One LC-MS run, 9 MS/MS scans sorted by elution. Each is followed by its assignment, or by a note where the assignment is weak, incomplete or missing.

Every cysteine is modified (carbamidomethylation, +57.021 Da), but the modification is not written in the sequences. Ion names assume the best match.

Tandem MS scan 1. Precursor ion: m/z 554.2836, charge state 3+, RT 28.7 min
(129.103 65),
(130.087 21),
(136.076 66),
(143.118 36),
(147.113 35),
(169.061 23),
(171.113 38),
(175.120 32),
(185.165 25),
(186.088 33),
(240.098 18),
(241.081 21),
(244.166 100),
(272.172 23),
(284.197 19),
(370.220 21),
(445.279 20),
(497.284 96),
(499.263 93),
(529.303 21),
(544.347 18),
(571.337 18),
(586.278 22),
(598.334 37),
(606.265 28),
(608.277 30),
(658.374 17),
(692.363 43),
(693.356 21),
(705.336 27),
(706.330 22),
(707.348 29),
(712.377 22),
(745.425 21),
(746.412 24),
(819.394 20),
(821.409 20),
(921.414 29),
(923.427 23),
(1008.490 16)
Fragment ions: y1 +K at 147.113; y2 +P at 244.166; y5 +GLD at 529.303; y6 +Y at 692.363; y7 +E at 821.409; b4 at 370.220; b5 +E at 499.263; b6 +V at 598.334; b7 +N at 712.377; y1-H2O at 129.103; y1-NH3 at 130.087; b11-H2O^2+ at 586.278; immonium Y at 136.076
Proposed sequence: RAAAEVNQEYGLDPK
Match probability: 99%
Could also be: none close
Matched intensity: 44%; Residues whose order the peaks leave open: R1-A4, G11-D13

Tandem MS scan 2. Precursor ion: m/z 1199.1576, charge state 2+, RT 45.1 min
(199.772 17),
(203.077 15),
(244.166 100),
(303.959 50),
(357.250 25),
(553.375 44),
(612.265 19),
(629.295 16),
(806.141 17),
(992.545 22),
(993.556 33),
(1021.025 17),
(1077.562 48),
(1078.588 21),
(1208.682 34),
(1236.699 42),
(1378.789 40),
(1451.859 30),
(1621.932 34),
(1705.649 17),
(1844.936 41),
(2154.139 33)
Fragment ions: y2 +PK at 244.166; y3 +I at 357.250; y5 +PV at 553.375; y11 at 1236.699; y13 +SK at 1451.859; y15 +GI at 1621.932; b6 at 629.295; b17 at 1844.936; b19^2+ +PV at 1021.025; b20 +I at 2154.139; b20^2+ at 1077.562; b6-NH3 at 612.265
Proposed sequence: VSAENQFGISKPLKSEEPVIPK
Match probability: 90%
Could also be: none close
Matched intensity: 63%; Residues whose order the peaks leave open: V1-Q6, G8-I9, S10-K11, P12-E17, P18-V19, P21-K22

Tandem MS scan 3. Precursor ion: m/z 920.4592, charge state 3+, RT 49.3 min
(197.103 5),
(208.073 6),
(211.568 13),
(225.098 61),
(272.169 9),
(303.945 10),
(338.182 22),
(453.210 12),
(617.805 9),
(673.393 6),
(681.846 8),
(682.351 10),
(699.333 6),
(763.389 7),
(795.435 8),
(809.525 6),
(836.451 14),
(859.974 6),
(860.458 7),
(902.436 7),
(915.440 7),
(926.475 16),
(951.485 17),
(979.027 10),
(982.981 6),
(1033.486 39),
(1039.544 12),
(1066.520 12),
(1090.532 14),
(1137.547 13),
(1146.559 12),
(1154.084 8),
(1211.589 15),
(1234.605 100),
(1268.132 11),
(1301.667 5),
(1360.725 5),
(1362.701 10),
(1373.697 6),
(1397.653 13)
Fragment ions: y6 at 673.393; y7 +Y at 836.451; y8 +D at 951.485; y9 +D at 1066.520; y10 +A at 1137.547; y11 +P at 1234.605; y11^2+ at 617.805; y12 +K at 1362.701; y12^2+ at 681.846; y17^2+ at 982.981; y20^2+ +KTL at 1154.084; y21^2+ +D at 1211.589; y22^2+ +I at 1268.132; b2 +SH at 225.098; b3 +I at 338.182; b4 +D at 453.210; b6 +KT at 682.351; b7 +L at 795.435; b8 +M at 926.475; b9 +L at 1039.544; b12 +NED at 1397.653; b12^2+ at 699.333; b13^2+ +K at 763.389; a2 at 197.103
Proposed sequence: SHIDKTLMLNEDKPADDYSAVLQR
Match probability: 99%
Could also be: none close
Matched intensity: 71%; Residues whose order the peaks leave open: S1-H2, K5-T6, N10-D12, S19-R24

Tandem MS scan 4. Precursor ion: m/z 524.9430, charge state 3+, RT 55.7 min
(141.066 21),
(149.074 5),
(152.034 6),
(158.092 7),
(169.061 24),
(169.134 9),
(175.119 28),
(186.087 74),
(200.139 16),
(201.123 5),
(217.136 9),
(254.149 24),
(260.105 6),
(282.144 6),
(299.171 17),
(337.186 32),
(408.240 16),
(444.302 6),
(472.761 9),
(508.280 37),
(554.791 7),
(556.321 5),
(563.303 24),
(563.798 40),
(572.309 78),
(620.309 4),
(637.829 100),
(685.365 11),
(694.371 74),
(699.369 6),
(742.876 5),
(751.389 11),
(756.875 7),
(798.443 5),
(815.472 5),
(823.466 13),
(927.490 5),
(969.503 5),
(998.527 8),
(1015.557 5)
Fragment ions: none made
Proposed sequence: not identified

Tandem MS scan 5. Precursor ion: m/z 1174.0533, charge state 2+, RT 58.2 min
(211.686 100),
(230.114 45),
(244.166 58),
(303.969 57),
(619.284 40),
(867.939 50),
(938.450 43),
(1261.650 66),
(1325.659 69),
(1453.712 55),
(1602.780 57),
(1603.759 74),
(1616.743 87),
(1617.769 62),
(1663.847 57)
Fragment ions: y2 +PK at 244.166; y11 at 1325.659; y12 +Q at 1453.712; y13 +Y at 1616.743; b2 +TQ at 230.114; y11-CH4SO at 1261.650
Proposed sequence: TQQEMLYQTQM(ox)STFIQEPK
Match probability: 90%
Could also be: none close
Matched intensity: 41%; Residues whose order the peaks leave open: T1-Q2, Q3-L6, T9-E17, P18-K19

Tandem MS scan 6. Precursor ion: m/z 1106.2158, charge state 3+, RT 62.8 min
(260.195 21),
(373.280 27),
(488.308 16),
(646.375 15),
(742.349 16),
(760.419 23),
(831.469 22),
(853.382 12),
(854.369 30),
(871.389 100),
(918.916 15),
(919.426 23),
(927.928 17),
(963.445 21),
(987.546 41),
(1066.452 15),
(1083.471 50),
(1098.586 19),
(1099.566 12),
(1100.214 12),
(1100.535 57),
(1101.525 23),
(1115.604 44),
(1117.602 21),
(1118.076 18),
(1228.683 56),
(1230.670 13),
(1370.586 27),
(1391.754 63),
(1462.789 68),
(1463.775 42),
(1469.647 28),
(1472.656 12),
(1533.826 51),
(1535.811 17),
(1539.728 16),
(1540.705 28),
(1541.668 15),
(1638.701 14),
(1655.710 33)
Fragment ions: y2 +LK at 260.195; y3 +L at 373.280; y4 +D at 488.308; y6 +SA at 646.375; y7 +N at 760.419; y9 +NL at 987.546; y10 +Q at 1115.604; y11 +L at 1228.683; y12 +Y at 1391.754; y13 +A at 1462.789; y14 +A at 1533.826; y15^2+ +K at 831.469; b6 at 742.349; b7 +E at 871.389; b9 +PD at 1083.471; b12 +GTE at 1370.586; b13 +V at 1469.647; b15 +AD at 1655.710; b17^2+ +KA at 927.928; b18^2+ +A at 963.445; b20^2+ +YL at 1101.525; y10-NH3 at 1098.586; b7-H2O at 853.382; b7-NH3 at 854.369; b9-NH3 at 1066.452; b15-NH3 at 1638.701; b17-H2O^2+ at 918.916; parent-H2O^3+ at 1100.214; parent-NH3^3+ at 1100.535; b17-H2O^2+ 13C at 919.426
Proposed sequence: QREEQAEPDGTEVADKAAYLQNLNSADLLK
Match probability: 99%
Could also be: none close
Matched intensity: 83%; Residues whose order the peaks leave open: Q1-A6, P8-D9, G10-E12, A14-D15, N22-L23, S25-A26, L29-K30

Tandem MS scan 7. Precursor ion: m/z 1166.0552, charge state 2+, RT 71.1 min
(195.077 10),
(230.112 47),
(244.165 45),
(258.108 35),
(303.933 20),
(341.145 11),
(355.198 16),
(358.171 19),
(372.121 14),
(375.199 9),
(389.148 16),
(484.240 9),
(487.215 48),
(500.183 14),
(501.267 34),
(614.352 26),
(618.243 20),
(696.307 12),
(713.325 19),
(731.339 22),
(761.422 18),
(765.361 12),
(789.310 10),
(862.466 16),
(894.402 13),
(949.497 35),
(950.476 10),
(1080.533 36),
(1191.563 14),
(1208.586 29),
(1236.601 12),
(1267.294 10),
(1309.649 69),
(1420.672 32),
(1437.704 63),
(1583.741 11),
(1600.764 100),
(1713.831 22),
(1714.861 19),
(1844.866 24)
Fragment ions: y2 +PK at 244.165; y4 +QE at 501.267; y5 +I at 614.352; y6 +F at 761.422; y7 +T at 862.466; y8 +S at 949.497; y9 +M at 1080.533; y10 +Q at 1208.586; y11 +T at 1309.649; y12 +Q at 1437.704; y13 +Y at 1600.764; y14 +L at 1713.831; y15 +M at 1844.866; b2 +TQ at 230.112; b3 +Q at 358.171; b4 +E at 487.215; b6 +ML at 731.339; b7 +Y at 894.402; y3-H2O at 355.198; y4-NH3 at 484.240; y10-NH3 at 1191.563; y12-NH3 at 1420.672; y13-NH3 at 1583.741; b3-NH3 at 341.145; b6-H2O at 713.325; int(QE) at 258.108; int(QEM) at 389.148
Proposed sequence: TQQEMLYQTQMSTFIQEPK
Match probability: 99%
Could also be: none close
Matched intensity: 83%; Residues whose order the peaks leave open: T1-Q2, Q16-E17, P18-K19

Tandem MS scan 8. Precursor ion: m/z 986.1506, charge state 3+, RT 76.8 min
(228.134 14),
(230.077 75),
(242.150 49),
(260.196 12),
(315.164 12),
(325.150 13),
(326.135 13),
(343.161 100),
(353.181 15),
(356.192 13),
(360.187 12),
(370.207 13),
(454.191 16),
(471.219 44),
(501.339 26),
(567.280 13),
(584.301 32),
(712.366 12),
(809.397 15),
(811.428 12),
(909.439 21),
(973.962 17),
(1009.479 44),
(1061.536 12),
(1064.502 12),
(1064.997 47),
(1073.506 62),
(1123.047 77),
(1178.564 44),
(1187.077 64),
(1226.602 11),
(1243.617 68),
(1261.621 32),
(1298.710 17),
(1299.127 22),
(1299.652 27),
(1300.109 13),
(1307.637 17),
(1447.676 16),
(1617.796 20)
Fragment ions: y2 +IK at 260.196; y4 +QL at 501.339; y8 at 1061.536; y10 +AE at 1261.621; y12 +AD at 1447.676; y14 +GL at 1617.796; y14^2+ at 809.397; y16^2+ +AE at 909.439; y17^2+ +E at 973.962; y18^2+ +A at 1009.479; y19^2+ +Q at 1073.506; y20^2+ +V at 1123.047; y21^2+ +Q at 1187.077; y22^2+ +L at 1243.617; y23^2+ +Q at 1307.637; b2 +ND at 230.077; b3 +L at 343.161; b4 +Q at 471.219; b5 +L at 584.301; b6 +Q at 712.366; b7 +V at 811.428; y19-H2O^2+ at 1064.502; y19-NH3^2+ at 1064.997; y21-NH3^2+ at 1178.564; y23-NH3^2+ at 1299.127; b3-H2O at 325.150; b3-NH3 at 326.135; b4-NH3 at 454.191; b5-NH3 at 567.280; a3 at 315.164; int(QV) at 228.134; int(LQ) at 242.150; int(QVQ) at 356.192; int(QLQ) at 370.207
Proposed sequence: NDLQLQVQAEAEGLADAEERCDQLIK
Match probability: 99%
Could also be: none close
Matched intensity: 92%; Residues whose order the peaks leave open: N1-D2, A11-E12, G13-L14, A15-D16, A17-E18, E19-D22, Q23-L24, I25-K26

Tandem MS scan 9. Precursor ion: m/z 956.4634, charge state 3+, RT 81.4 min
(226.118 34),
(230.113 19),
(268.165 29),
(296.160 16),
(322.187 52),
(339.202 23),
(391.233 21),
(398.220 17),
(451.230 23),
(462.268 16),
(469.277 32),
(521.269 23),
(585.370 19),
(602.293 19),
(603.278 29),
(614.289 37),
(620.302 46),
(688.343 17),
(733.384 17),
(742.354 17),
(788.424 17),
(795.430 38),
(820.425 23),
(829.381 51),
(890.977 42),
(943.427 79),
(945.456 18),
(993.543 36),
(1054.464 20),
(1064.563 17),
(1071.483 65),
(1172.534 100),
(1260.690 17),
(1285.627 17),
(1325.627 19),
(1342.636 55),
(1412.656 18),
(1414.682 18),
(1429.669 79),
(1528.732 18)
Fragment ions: y2 +FR at 322.187; y3 +E at 451.230; y3^2+ at 226.118; y4 +Y at 614.289; y5 +Q at 742.354; y6 +S at 829.381; y7 +N at 943.427; y8 +Q at 1071.483; y9 +T at 1172.534; y10 +L at 1285.627; y11 +G at 1342.636; y12 +S at 1429.669; y13 +V at 1528.732; b6 at 620.302; b7 +I at 733.384; y8-NH3 at 1054.464; y11-NH3 at 1325.627; y12-NH3 at 1412.656; b6-H2O at 602.293; b6-NH3 at 603.278; b9-H2O at 945.456; int(TQ) at 230.113
Proposed sequence: ASFTNVIETQFTVSGLTQNSQYEFR
Match probability: 99%
Could also be: none close
Matched intensity: 66%; Residues whose order the peaks leave open: A1-V6, E8-T12, F24-R25

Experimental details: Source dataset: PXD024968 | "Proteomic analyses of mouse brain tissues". The specimen is from Mus musculus. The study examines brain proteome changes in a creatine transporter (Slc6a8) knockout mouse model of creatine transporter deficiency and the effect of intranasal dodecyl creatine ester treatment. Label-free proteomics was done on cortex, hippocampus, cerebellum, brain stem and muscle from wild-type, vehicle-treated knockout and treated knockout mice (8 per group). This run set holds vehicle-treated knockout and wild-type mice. The protease used was trypsin. Instrument and fragmentation method: Q Exactive HF, HCD.